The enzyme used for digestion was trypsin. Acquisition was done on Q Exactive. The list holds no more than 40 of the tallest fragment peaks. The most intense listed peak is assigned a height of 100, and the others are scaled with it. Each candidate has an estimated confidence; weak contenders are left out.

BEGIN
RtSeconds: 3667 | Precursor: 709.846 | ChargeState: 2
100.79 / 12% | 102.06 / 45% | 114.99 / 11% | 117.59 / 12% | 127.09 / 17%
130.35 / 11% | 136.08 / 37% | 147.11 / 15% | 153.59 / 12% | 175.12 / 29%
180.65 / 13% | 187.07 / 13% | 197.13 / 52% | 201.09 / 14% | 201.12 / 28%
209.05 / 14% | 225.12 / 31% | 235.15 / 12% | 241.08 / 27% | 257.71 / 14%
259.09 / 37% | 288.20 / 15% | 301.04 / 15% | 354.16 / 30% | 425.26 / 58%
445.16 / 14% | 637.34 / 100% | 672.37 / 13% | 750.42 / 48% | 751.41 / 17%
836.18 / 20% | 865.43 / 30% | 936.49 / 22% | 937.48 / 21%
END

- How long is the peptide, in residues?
  Residues: 12.

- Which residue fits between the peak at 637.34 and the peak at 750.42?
  The distance between the peaks is 113.08, which fits the residue mass of leucine or isoleucine (L/I), 113.08.

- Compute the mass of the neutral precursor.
  First m/z − 1.00728, then × 2: 1417.677 Da.

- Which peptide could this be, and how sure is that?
  (-17.03)-QIEEADLPDHIR
Confidence: secure, 99%

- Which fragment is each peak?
  175.12 → y1
288.20 → y2
425.26 → y3
637.34 → y5
750.42 → y6
936.49 → y8
225.12 → b2
354.16 → b3
197.13 → a2
187.07 → internal AD
201.09 → internal EA
241.08 → internal EE-H2O
259.09 → internal EE
445.16 → internal EEAD
102.06 → immonium E

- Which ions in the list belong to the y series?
  y1, y2, y3, y5, y6 and y8.

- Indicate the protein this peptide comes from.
  Lon protease (lon, A0A0K2GCP9), residues 258 to 269.

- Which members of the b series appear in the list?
  b2 and b3.